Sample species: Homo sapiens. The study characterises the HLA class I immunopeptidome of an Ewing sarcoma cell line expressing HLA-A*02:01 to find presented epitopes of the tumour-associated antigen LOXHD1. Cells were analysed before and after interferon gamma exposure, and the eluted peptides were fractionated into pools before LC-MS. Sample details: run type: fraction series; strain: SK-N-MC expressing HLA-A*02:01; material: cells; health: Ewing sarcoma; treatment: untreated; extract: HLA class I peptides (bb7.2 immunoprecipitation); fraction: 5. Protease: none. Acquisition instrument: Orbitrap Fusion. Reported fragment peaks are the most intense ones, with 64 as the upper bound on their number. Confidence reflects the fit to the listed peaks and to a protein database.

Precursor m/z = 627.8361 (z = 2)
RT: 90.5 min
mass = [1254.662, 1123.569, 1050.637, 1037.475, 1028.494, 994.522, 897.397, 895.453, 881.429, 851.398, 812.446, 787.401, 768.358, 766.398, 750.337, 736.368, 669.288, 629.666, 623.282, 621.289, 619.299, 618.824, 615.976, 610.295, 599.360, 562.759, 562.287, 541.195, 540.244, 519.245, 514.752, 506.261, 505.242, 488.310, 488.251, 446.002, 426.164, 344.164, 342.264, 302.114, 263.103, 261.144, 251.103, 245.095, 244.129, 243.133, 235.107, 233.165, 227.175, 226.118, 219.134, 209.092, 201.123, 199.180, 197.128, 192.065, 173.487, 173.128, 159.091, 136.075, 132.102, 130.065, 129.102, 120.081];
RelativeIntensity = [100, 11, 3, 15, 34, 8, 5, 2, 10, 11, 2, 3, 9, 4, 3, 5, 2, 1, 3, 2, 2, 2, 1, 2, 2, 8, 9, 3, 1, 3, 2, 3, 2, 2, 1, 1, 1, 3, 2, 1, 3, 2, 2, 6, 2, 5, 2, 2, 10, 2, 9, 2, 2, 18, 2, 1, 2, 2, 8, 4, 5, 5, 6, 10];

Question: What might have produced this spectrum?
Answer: LLFDYDKVEL (0.99)

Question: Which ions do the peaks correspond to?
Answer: 1254.662 = precursor | 1028.494 = y8 | 199.180 = a2 | 1123.569 = b9 | 227.175 = b2 | 881.429 = y7 | 120.081 = immonium F | 562.287 = b9²⁺ | 994.522 = b8 | 132.102 = y1 | 243.133 = y2-H2O | 766.398 = y6 | 136.075 = immonium Y | 541.195 = int FDYD | 506.261 = int YDKV | 514.752 = y8²⁺ | 261.144 = y2 | 488.310 = y4 | 618.824 = precursor-H2O²⁺ | 895.453 = b7 | 426.164 = int FDY
Further peaks fit a co-eluting peptide: KM(+15.99)AEFLDWSL/2 at m/z 628.31, with 219.134 = y2 | 623.282 = b5 | 736.368 = b6 | 851.398 = b7 | 1037.475 = b8